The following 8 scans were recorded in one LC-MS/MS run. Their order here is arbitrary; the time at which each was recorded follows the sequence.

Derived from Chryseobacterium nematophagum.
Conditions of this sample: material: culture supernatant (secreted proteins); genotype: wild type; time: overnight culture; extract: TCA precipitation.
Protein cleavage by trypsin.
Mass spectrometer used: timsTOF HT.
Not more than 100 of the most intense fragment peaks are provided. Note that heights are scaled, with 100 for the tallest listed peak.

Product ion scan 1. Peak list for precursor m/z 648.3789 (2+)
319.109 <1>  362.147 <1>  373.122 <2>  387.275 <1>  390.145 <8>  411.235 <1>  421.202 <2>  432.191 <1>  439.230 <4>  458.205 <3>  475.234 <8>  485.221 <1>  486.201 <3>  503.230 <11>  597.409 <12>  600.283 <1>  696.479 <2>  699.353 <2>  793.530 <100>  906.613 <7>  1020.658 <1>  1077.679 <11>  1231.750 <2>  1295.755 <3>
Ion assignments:
y3	387.275
y5	597.409
y6	696.479
y7	793.530
y8	906.613
y9	1020.658
y10	1077.679
b4	390.145
b5	503.230
b6	600.283
b7	699.353
b4-NH3	373.122
b5-CH4SO	439.230
b5-H2O	485.221
b5-NH3	486.201
a5	475.234
p	1295.755
internal-M(+15.99)GN	319.109
internal-M(+15.99)GNI	432.191
Call: AM(+15.99)GNIPVPIIVR 0.99
tR = 45.5 min

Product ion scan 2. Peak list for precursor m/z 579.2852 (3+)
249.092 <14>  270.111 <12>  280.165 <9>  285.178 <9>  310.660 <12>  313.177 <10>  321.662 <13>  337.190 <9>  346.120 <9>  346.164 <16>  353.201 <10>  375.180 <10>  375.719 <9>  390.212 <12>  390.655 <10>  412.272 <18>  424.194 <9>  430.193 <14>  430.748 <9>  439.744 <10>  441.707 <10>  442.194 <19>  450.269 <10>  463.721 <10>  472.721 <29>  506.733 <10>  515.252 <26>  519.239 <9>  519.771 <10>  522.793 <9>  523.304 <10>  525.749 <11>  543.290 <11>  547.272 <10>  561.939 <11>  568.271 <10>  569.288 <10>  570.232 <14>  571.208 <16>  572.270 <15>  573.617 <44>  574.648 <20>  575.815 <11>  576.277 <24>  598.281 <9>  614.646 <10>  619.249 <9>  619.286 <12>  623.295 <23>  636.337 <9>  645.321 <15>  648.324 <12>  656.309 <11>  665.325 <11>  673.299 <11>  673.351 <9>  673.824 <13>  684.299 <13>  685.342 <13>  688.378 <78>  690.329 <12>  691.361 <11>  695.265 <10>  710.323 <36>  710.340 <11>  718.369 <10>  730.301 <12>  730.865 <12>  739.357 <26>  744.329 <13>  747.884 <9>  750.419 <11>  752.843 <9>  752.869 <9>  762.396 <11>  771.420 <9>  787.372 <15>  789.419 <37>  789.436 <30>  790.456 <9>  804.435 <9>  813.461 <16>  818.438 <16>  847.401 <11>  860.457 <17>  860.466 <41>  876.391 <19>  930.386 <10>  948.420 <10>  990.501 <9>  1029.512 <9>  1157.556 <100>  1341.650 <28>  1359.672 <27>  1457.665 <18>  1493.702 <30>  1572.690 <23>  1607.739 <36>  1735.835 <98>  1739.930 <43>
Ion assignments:
y3	412.272
y5	688.378
y6	789.419
y7	860.466
y11^2+	645.321
y12^2+	673.824
y13	1493.702
y14	1607.739
b3	390.212
b5	576.277
b6	690.329
b8	876.391
b11^2+	598.281
y4-H2O	523.304
y6-H2O	771.420
y9-NH3	1029.512
y9-NH3^2+	515.252
y10-NH3^2+	572.270
b6-NH3	673.299
b7-NH3	730.301
b9-NH3	930.386
b14-NH3	1572.690
p-NH3^3+	573.617
Call: KNFGENGEATFEKHK 0.99
tR = 18.9 min

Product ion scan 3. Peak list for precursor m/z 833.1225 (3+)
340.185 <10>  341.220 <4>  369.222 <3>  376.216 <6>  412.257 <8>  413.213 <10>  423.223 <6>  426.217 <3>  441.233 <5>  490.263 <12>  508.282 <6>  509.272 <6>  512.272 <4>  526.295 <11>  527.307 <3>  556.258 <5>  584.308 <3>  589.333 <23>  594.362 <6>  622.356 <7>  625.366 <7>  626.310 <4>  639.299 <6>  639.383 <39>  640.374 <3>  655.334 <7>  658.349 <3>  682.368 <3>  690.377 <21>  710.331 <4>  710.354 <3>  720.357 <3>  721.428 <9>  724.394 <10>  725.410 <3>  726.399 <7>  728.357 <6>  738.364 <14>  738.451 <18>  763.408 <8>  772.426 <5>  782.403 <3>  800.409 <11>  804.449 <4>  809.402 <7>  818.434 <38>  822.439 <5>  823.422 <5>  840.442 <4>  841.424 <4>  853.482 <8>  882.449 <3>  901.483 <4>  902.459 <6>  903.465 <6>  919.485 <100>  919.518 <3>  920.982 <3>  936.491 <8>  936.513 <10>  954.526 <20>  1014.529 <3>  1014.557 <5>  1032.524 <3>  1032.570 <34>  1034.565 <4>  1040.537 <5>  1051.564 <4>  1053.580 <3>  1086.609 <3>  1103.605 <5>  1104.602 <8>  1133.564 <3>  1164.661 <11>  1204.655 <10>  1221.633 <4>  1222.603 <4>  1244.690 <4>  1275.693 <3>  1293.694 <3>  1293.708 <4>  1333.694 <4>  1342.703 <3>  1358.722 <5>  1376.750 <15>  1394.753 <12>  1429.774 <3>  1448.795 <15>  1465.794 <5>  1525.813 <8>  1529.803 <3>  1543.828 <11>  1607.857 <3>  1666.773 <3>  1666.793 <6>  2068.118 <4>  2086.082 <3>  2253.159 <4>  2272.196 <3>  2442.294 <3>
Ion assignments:
y4	376.216
y5	490.263
y6	589.333
y7	690.377
y8	818.434
y9	919.485
y10	1032.570
y11	1103.605
y12	1204.655
y13	1333.694
y15	1543.828
y15^2+	772.426
y20	2086.082
b3	341.220
b4	412.257
b5	526.295
b6	639.383
b7	738.451
b8	853.482
b9	954.526
b11	1164.661
b12	1293.708
b13	1394.753
b14	1465.794
y9-H2O	901.483
y9-NH3	902.459
y10-H2O	1014.557
y13-H2O^2+	658.349
y15-H2O	1525.813
y15-H2O^2+	763.408
y18-H2O^2+	920.982
y20-H2O	2068.118
y22-H2O	2253.159
b5-H2O	508.282
b5-NH3	509.272
b6-NH3	622.356
b7-NH3	721.428
b9-H2O	936.513
b10-NH3	1034.565
b12-H2O	1275.693
b13-H2O	1376.750
internal-PLE	340.185
internal-INAN	413.213
internal-TPLE	441.233
internal-PLETA	512.272
y9-NH3 isotope	903.465
Call: LINANIVDTPLETAITQTVNGTAK 0.99
tR = 58.7 min

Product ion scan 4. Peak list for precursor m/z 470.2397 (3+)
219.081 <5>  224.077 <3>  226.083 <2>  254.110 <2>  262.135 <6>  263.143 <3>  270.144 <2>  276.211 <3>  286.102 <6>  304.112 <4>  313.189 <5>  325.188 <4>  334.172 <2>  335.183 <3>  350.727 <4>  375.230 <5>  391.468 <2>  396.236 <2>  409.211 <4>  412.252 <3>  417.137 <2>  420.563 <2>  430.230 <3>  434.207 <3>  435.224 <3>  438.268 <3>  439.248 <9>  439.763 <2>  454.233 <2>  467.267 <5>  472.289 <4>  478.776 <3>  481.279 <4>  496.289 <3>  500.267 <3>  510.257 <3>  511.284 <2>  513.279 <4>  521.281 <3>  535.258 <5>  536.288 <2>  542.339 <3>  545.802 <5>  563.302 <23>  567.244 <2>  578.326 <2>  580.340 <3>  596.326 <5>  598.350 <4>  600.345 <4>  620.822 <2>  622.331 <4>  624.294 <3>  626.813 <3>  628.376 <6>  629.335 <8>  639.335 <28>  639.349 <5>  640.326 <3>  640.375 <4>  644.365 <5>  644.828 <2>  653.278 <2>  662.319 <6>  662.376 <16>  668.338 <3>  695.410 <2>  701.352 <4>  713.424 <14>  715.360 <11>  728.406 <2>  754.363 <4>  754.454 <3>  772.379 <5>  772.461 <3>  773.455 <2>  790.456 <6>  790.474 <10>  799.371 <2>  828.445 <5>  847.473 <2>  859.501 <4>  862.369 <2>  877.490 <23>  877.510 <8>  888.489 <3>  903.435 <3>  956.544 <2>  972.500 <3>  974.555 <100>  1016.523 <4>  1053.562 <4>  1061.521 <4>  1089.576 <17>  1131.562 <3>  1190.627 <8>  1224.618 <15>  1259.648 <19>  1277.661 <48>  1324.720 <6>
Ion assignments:
y2	262.135
y3	375.230
y5	563.302
y6	662.376
y7	790.474
y8	877.490
y8^2+	439.248
y9	974.555
y10	1089.576
y11	1190.627
y12	1277.661
y12^2+	639.335
b2	219.081
y6-H2O	644.365
y7-H2O	772.461
y7-NH3	773.455
y8-H2O	859.501
y9-H2O	956.544
y9-H2O^2+	478.776
y10-H2O^2+	536.288
y12-H2O	1259.648
b4-H2O	417.137
internal-STD-H2O	286.102
internal-STD	304.112
internal-PSK	313.189
Call: MSTDPSKVSTIDK 0.99
tR = 23.4 min

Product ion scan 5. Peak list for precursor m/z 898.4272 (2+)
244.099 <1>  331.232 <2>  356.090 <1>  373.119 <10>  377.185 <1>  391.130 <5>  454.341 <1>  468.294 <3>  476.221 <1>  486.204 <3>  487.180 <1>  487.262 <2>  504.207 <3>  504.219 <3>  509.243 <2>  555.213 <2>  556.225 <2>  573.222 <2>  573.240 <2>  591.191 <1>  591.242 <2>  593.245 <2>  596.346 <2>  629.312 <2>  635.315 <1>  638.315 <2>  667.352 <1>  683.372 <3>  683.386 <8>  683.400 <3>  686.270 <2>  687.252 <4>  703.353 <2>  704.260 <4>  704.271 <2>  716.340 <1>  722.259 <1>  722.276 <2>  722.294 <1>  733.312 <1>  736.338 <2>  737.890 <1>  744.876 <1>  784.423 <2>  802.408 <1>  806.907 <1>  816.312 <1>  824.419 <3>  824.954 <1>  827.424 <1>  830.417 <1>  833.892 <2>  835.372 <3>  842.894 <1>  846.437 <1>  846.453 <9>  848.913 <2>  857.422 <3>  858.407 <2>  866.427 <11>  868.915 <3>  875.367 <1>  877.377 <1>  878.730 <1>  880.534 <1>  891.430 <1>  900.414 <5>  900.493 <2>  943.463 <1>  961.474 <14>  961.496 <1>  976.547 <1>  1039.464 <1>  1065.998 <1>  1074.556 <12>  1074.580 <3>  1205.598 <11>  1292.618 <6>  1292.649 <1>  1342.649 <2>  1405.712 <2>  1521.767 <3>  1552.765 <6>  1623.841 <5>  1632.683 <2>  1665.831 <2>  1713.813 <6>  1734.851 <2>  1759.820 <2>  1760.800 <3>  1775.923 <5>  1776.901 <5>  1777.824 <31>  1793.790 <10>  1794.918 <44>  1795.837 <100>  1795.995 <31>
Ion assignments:
y3	331.232
y4	468.294
y5	596.346
y6	683.386
y7	846.453
y8	961.474
y9	1074.556
y10	1205.598
y11	1292.618
y12	1405.712
y12^2+	703.353
y13	1552.765
y14^2+	833.892
b3	391.130
b4	504.207
b5	591.242
b6	722.276
b7	835.372
b12^2+	733.312
y8-H2O	943.463
y11-NH3^2+	638.315
b3-H2O	373.119
b4-H2O	486.204
b4-NH3	487.180
b5-H2O	573.240
b6-H2O	704.271
b14-NH3	1632.683
p-CH4SO^2+	866.427
p	1795.837
Call: ENM(+15.99)LSMLDYSQHIAK 0.99
tR = 37.4 min

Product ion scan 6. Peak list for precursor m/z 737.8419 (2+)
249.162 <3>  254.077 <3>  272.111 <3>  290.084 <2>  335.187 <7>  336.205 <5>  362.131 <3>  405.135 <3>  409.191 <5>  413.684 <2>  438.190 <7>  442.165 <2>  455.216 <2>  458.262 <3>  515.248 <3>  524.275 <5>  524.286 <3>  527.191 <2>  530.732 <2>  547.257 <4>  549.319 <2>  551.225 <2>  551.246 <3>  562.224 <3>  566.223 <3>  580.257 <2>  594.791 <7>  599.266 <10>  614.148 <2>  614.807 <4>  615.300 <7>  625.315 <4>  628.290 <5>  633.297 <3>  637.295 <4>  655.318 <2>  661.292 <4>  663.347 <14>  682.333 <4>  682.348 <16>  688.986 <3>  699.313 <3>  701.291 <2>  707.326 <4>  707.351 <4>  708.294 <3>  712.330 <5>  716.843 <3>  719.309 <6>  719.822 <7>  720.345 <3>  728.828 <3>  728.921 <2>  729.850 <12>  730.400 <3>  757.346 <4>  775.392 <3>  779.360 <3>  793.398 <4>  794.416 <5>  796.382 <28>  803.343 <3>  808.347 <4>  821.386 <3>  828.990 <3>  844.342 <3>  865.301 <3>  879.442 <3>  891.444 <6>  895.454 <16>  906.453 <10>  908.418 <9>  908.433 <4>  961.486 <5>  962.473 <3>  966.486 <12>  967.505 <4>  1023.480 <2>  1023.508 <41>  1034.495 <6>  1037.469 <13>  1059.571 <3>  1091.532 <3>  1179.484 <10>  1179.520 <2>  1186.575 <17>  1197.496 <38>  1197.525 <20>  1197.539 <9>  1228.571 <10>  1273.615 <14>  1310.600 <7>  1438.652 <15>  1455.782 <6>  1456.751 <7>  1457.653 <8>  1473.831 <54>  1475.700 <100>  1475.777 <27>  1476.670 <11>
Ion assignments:
y4	524.275
y5	625.315
y6	682.348
y7	796.382
y8	895.454
y9	966.486
y10	1023.508
y11	1186.575
y12	1273.615
y12^2+	637.295
y7-NH3	779.360
y12-H2O^2+	628.290
b6-H2O	562.224
b7-H2O	661.292
p-H2O^2+	728.828
Call: NSSYGAVNGTYDVK 0.99
tR = 26.6 min

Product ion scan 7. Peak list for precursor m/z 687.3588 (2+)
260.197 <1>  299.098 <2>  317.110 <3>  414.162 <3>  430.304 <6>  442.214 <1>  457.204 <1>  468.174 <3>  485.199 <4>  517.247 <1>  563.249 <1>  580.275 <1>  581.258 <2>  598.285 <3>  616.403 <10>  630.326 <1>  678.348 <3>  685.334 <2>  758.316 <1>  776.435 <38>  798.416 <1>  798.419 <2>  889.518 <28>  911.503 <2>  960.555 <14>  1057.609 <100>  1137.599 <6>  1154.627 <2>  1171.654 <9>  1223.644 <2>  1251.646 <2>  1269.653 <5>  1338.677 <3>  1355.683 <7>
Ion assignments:
y2	260.197
y4	430.304
y6	616.403
y7	776.435
y8	889.518
y9	960.555
y10	1057.609
y11	1171.654
b3	317.110
b4	414.162
b5	485.199
b6	598.285
b7	758.316
y11-NH3	1154.627
b3-H2O	299.098
b5-NH3	468.174
b6-H2O	580.275
b6-NH3	581.258
a5	457.204
p-H2O^2+	678.348
internal-PALC(+57.02)	442.214
Call: DSNPALC(+57.02)SVGLIK 0.99
tR = 41.2 min

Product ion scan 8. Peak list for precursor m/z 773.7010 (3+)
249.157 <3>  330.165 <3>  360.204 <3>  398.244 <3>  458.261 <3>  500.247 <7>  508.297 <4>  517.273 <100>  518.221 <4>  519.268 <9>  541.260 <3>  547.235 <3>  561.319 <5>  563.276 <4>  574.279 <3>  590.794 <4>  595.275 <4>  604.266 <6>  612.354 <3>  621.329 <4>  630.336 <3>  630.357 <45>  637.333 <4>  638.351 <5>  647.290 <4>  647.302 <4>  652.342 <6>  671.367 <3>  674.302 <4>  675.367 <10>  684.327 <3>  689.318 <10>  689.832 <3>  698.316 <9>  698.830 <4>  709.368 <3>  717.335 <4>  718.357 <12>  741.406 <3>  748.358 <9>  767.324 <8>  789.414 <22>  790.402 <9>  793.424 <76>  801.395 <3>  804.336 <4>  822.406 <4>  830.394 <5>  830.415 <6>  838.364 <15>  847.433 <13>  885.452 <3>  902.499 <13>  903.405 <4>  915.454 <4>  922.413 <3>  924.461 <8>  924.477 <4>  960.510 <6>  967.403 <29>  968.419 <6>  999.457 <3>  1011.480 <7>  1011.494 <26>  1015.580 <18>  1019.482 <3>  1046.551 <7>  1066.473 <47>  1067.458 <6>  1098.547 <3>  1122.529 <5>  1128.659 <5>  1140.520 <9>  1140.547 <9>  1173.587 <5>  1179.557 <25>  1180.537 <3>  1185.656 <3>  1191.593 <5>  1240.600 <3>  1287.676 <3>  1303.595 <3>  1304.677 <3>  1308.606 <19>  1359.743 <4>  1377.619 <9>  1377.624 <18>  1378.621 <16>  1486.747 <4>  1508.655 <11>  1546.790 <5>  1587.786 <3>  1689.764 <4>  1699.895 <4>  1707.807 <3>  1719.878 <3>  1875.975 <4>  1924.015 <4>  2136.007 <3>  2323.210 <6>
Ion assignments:
y5	517.273
y6	630.357
y7	793.424
y8	924.461
y9	1011.494
y10	1140.547
b5	604.266
b6	767.324
b7	838.364
b8	967.403
b9	1066.473
b10	1179.557
b11	1308.606
y5-NH3	500.247
y6-H2O	612.354
y10-H2O	1122.529
b12-H2O	1377.619
b13-H2O	1508.655
internal-LES	330.165
Call: YPDVEYAEVLESMYLPASSR 0.98
Probable co-eluting peptide: IYNATGQVISSGIILNNSIDVK/3 at m/z 773.76, with y6 675.367, b7 748.358, y7 789.414, b8 847.433, y8 902.499, b9 960.510, y9 1015.580, y10 1128.659, b13 1304.677, y13 1359.743
tR = 60.4 min